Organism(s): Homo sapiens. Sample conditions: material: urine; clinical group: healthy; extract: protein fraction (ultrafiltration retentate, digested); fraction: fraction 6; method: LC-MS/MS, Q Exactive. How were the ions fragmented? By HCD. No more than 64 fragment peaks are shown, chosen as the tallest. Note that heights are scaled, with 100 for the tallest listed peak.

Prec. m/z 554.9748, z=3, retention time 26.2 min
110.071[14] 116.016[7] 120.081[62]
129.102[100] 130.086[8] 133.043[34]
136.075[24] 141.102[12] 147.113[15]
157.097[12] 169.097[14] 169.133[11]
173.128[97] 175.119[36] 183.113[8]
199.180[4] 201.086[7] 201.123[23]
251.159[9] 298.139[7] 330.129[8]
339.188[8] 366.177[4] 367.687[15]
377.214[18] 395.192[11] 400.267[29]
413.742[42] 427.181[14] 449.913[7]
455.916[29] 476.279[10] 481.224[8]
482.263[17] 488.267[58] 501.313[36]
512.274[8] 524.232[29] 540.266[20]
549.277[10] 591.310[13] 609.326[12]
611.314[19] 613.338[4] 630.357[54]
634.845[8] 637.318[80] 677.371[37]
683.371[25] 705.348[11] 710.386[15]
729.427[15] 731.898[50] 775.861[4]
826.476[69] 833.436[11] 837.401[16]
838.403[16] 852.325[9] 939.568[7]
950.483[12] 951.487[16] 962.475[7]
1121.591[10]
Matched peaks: y1 = 175.12 | y3 = 400.27 | y4 = 501.31 | y4²⁺ = 251.16 | y5 = 630.36 | y6 = 729.43 | y7 = 826.48 | y7²⁺ = 413.74 | y8 = 939.57 | y11²⁺ = 634.85 | y12²⁺ = 683.37 | y12³⁺ = 455.92 | y13²⁺ = 731.90 | y13³⁺ = 488.27 | b2 = 201.12 | b2-H2O = 183.11 | b4-H2O = 377.21 | a2 = 173.13 | int. PAE = 298.14 | int. AEE = 330.13 | int. PPAE = 395.19 | int. PAEE = 427.18 | int. PPAEE = 524.23 | int. PAEEL = 540.27 | int. PPAEEL = 637.32
Candidate: SLPPAEELPVETPKR (99%)
PTMs: none
Molecular formula: C74H123N19O24
Mass error: +2.2 ppm
Explained intensity: 56%
Cleavages seen: 10 of 14
Source protein: Proline-rich transmembrane protein 3 (PRRT3, Q5FWE3)
Position in protein: 277-291
Measured neutral mass: 1661.903 Da
Order not shown by the fragments: S1-L2, A5-E7, P13-K14